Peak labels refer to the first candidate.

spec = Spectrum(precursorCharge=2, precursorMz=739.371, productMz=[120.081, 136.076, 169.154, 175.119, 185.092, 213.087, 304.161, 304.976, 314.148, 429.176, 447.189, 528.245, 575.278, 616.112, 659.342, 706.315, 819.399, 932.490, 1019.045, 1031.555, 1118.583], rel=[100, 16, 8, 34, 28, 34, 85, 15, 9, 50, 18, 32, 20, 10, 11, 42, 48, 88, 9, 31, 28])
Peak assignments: 175.12 is y1 +R, 304.16 is y2 +E, 575.28 is y5 +GVD, 706.32 is y6 +M, 819.40 is y7 +I, 932.49 is y8 +L, 1031.56 is y9 +V, 1118.58 is y10 +S, 213.09 is b2 +DP, 447.19 is b4 +FS, 659.34 is b6 +VL, 429.18 is b4-H2O, 528.25 is b5-H2O, 185.09 is a2, 120.08 is Imm-F
Proposed sequence: DPFSVLIMGVDER
Assignment confidence: 0.99
PTMs: none
Intensity explained: 91%
Cleavages seen: 9 of 12
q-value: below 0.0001
Measured neutral mass: 1476.727 Da

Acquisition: This one is from Bacillus subtilis subsp. subtilis str. 168. The digesting enzyme was trypsin. Measured on Q Exactive.